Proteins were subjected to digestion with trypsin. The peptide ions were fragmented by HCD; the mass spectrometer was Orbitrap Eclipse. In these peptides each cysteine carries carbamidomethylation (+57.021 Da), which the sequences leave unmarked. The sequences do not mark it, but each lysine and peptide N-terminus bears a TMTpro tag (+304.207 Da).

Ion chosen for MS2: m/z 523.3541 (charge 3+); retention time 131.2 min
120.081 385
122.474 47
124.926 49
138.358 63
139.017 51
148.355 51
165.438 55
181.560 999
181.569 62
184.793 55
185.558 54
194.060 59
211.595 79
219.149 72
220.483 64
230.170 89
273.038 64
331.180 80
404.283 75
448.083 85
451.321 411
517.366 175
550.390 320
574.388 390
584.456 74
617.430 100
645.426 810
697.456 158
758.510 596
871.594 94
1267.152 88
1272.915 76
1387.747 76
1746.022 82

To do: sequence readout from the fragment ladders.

Precursor record: m/z 523.3541 | charge 3+ | neutral mass 1567.040 Da.

Start at 19.018 (water plus a proton) and follow the y series from the C-terminus:
y1 451.321: +432.303 = K(+304.21)
y2 550.390: +99.069 = V
y3 697.456: +147.066 = F
Step from the last y ion to MH+: 870.59 = a stretch of undetermined residues

b series, N-terminal residue first, counted from a proton (1.007):
b1 404.283: +403.276 = V with the terminal +304.21
b2 517.366: +113.083 = L/I
b3 574.388: +57.022 = G
b4 645.426: +71.038 = A
b5 758.510: +113.084 = L/I
b6 871.594: +113.084 = L/I
Last b ion to whole peptide (MH+, less water): 678.44 = a stretch of undetermined residues

Peptide matched to the spectrum: VLGALLFVK, computed mass 1567.036 Da. Telling L from I takes more than these masses.

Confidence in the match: 99%
Peaks accounted for: 120.081 (imm. F), 404.283 (b1), 451.321 (y1), 517.366 (b2), 550.390 (y2), 574.388 (b3), 617.430 (a4), 645.426 (b4), 697.456 (y3), 758.510 (b5), 871.594 (b6)